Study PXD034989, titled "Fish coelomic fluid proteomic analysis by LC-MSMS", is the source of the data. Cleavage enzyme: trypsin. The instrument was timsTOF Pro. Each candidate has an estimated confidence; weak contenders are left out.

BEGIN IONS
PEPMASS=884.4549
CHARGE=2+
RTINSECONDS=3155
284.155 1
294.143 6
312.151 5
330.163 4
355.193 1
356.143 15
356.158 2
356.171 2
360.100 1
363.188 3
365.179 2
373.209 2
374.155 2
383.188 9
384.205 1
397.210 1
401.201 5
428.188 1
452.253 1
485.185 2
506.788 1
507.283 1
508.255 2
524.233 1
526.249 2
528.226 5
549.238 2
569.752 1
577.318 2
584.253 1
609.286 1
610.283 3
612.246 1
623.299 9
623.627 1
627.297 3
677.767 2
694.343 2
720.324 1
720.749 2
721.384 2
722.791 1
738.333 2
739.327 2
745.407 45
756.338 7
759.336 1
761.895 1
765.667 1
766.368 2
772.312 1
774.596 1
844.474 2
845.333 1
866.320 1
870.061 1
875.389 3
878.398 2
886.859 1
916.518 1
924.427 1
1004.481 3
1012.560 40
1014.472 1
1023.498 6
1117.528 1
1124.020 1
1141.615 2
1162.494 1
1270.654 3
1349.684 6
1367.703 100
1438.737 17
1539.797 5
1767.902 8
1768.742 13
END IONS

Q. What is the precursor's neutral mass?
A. Mass (neutral) 1766.895 Da, computed as (m/z − 1.00728) × 2.

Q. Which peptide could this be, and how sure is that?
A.
- EVTAPEEPAVPATLSEK (firm, 99%)

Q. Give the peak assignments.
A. 312.15 b3-18; 330.16 b3; 356.14 int PEE; 363.19 y3; 373.21 a4; 383.19 b4-18; 397.21 int EPAV; 401.20 b4; 506.79 y10(2+); 524.23 int PEEPA; 577.32 y5; 609.29 b6-18; 623.30 int PEEPAV; 627.30 b6; 738.33 b7-18; 745.41 y7; 756.34 b7; 844.47 y8; 924.43 b9; 1012.56 y10; 1023.50 b10; 1141.62 y11; 1270.65 y12; 1349.68 y13-18; 1367.70 y13; 1438.74 y14; 1539.80 y15; 1767.90 p

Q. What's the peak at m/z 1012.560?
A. Assignment for m/z 1012.560: y10, i.e. the last 10 residues (PAVPATLSEK), charge 1+.